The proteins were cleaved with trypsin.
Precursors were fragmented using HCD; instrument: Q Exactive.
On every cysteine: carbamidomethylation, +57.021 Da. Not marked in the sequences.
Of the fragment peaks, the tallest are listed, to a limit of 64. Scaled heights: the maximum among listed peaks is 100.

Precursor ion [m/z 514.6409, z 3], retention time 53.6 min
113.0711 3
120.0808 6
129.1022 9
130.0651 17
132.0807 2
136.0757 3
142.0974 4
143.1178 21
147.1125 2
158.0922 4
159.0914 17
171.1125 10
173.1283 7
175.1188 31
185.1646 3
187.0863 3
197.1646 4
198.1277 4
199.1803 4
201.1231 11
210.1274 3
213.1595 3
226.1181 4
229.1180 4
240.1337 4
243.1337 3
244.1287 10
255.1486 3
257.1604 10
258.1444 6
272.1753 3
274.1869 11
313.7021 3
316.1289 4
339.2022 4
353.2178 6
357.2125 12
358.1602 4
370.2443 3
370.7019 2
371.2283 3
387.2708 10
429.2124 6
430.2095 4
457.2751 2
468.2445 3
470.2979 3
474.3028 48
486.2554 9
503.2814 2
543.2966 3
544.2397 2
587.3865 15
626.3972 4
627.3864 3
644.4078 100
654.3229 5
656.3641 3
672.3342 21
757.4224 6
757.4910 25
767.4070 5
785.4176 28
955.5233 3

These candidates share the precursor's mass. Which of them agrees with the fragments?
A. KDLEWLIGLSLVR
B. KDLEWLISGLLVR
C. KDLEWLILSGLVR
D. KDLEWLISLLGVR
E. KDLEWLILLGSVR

Answer: A, KDLEWLIGLSLVR.

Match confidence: very high
Assigned peaks:
mz,ion
644.4078,y6+
474.3028,y4+
175.1188,y1+
785.4176,b6+
757.4910,y7+
672.3342,b5+
143.1178,int(IG-CO)
159.0914,Imm-W
587.3865,y5+
357.2125,b3+
274.1869,y2+
201.1231,int(LS)
244.1287,b2+
171.1125,int(IG)
387.2708,y3+
257.1604,y2-NH3+
486.2554,b4+
173.1283,int(LS-CO)
258.1444,int(GLS)
757.4224,a6+
429.2124,int(LEW)
767.4070,b6-H2O+
654.3229,b5-H2O+
158.0922,y1-NH3+
358.1602,int(DLE)
339.2022,b3-H2O+
229.1180,int(DL)
316.1289,int(EW)
240.1337,int(GLS-H2O)
626.3972,y6-H2O+
226.1181,b2-H2O+
468.2445,b4-H2O+
185.1646,int(LV-CO)
955.5233,b8+
627.3864,y6-NH3+
371.2283,int(IGLS)
313.7021,y6-H2O++
370.2443,y3-NH3+
213.1595,int(LV)
243.1337,int(LE)
457.2751,y4-NH3+
544.2397,int(DLEW)